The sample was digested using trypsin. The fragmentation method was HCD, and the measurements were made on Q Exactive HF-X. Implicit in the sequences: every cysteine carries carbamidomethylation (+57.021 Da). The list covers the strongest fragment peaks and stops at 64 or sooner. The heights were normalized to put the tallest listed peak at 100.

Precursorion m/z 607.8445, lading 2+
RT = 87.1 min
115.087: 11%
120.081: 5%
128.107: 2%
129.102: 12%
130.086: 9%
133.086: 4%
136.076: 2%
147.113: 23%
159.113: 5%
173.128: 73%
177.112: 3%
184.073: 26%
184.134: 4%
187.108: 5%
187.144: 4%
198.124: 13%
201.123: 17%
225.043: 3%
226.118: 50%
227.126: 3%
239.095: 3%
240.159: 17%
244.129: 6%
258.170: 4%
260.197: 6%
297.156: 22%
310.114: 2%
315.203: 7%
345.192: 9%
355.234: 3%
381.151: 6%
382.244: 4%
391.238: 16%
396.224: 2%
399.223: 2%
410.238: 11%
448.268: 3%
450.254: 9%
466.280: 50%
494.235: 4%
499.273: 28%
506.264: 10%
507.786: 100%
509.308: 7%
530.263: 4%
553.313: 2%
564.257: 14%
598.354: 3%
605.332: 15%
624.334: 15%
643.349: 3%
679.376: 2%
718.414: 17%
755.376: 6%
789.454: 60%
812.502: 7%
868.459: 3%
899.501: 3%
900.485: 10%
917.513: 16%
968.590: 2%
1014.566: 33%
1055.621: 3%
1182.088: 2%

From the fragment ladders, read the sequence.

The precursor ion at m/z 607.8445 carries charge 2+, so its neutral mass is 1213.674 Da.

y series, read from the C-terminus, beginning at water plus a proton (19.018):
y1 147.113: +128.095 = K
y2 260.197: +113.084 = L/I
y3 391.238: +131.041 = M
y4 506.264: +115.026 = D
y5 605.332: +99.068 = V
y6 718.414: +113.082 = L/I
y7 789.454: +71.040 = A
y8 917.513: +128.059 = Q
y9 1014.566: +97.053 = P
What remains between the final y ion and the whole peptide (MH+)? 200.12 = a mass that would fit L/I + S, or T + V

Together the steps give <200.12>PQALVDMLK, with each open stretch written as its mass. L is written for L/I.

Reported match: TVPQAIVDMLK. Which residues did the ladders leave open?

200.12 Da is TV, whose residues add up to 200.116.
The whole peptide comes to 1213.674 Da, against 1213.674 measured.

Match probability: 99%
Ion assignments: y1-H2O (129.102) | y1-NH3 (130.086) | y1 (147.113) | a2 (173.128) | PQ-CO internal (198.124) | b2 (201.123) | PQ internal (226.118) | y2 (260.197) | PQA internal (297.156) | y3 (391.238) | VPQA internal (396.224) | AIVD internal (399.223) | PQAI internal (410.238) | y8-H2O++ (450.254) | y9-NH3++ (499.273) | y4 (506.264) | y9++ (507.786) | PQAIV internal (509.308) | y5 (605.332) | PQAIVD internal (624.334) | y6 (718.414) | y7 (789.454) | y8-H2O (899.501) | y8-NH3 (900.485) | y8 (917.513) | y9 (1014.566)